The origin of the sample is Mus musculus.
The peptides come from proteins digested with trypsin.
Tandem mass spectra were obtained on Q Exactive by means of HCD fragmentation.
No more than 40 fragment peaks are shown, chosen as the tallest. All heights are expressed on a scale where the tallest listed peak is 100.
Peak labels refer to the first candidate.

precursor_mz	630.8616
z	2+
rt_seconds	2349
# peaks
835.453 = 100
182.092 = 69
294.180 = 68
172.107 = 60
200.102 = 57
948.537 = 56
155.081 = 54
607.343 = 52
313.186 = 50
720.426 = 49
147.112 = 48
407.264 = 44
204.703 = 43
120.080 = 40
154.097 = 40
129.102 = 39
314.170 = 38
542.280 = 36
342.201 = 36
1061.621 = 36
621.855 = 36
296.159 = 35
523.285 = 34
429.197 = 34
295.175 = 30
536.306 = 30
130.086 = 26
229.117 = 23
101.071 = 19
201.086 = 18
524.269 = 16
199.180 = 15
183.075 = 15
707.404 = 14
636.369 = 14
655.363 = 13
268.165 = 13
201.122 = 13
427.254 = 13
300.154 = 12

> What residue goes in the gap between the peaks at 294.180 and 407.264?
The separation is 113.084, consistent with leucine or isoleucine (L/I) at residue mass 113.084.

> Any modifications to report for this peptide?
No.

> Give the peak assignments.
835.45 y7 | 182.09 b2-H2O | 294.18 y2 | 172.11 a2 | 200.10 b2 | 948.54 y8 | 607.34 y5 | 313.19 b3 | 720.43 y6 | 147.11 y1 | 407.26 y3 | 120.08 imm(F) | 129.10 y1-H2O | 314.17 int IAE | 342.20 int LLD | 1061.62 y9 | 621.86 parent-H2O^2 | 296.16 b3-NH3 | 523.29 b5-H2O | 429.20 int DIAE | 295.18 b3-H2O | 536.31 y4 | 130.09 y1-NH3 | 229.12 int LD | 101.07 a1 | 201.09 int AE | 524.27 b5-NH3 | 183.08 b2-NH3 | 707.40 b7-H2O | 636.37 b6-H2O | 201.12 int LD-CO | 427.25 int IAEL | 300.15 int DIA

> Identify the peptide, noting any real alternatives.
- QALLDIAELFK [99%]